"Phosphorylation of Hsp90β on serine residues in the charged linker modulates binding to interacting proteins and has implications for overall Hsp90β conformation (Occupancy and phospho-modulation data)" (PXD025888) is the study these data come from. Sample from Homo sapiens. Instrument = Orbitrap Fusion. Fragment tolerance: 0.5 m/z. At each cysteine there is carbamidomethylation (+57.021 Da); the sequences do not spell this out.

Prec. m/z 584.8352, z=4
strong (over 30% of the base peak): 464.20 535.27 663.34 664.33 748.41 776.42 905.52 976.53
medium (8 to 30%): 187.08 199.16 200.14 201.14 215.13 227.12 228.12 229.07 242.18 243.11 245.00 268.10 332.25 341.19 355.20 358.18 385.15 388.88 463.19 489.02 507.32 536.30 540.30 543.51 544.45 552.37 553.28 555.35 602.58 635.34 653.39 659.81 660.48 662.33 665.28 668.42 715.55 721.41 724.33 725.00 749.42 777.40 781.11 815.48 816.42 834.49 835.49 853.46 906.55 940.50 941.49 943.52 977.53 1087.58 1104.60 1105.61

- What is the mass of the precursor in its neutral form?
  2335.312 Da, from (m/z − 1.00728) × 4.

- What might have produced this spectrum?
  R(+10)PEAAQLLEDVQAALK(+8)PFSVK(+8)
Chance of being right: 99%

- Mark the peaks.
  663.34 [b6], 776.42 [b7], 535.27 [b5], 976.53 [y9], 748.41 [a7], 664.33 [b6 iso1], 905.52 [y8], 464.20 [b4], 635.34 [a6], 332.25 [b6^2], 721.41 [y6], 777.40 [b7 iso1], 724.33 [y13^2 or y20^3], 977.53 [y9 iso1], 781.11 [y14^2], 834.49 [y7], 1104.60 [y10], 602.58 [y11^2], 906.55 [y8 iso1], 536.30 [b5 iso1], 1087.58 [y10-17], 341.19 [y3], 388.88 [b7^2], 659.81 [y12^2], 1105.61 [y10 iso1], 268.10 [b5^2], 835.49 [y7 iso1]

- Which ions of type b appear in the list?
  b4, b5, b6 and b7.